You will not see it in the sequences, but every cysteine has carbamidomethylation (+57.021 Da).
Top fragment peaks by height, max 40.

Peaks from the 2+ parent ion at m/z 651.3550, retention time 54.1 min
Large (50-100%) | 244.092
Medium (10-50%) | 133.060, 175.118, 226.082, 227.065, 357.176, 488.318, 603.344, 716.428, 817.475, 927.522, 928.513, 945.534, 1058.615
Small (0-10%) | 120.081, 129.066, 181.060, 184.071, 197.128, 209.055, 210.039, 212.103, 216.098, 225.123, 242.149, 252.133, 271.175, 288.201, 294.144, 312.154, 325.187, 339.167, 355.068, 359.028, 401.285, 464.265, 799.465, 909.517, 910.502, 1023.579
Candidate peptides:
  DQIQTIDSLLR (confidence 99%)
Monoisotopic mass: 1300.6987 Da
Matched intensity: 81%
Protein match: AMMECR1-like protein (AMMECR1L, Q6DCA0)
Location: 244-254
Species: Homo sapiens
Order not fixed by the main ion series: D1-Q2
Assigned peaks: {"175.12": "y1", "288.20": "y2", "401.29": "y3", "488.32": "y4", "603.34": "y5", "716.43": "y6", "817.48": "y7", "945.53": "y8", "1058.62": "y9", "244.09": "b2", "357.18": "b3", "271.18": "y2-NH3", "799.47": "y7-H2O", "927.52": "y8-H2O", "928.51": "y8-NH3", "464.27": "y8-H2O(2+)", "226.08": "b2-H2O", "227.07": "b2-NH3", "339.17": "b3-H2O", "216.10": "a2", "242.15": "int(QI)"}

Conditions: This one is from Homo sapiens. The spectra were recorded with HCD fragmentation.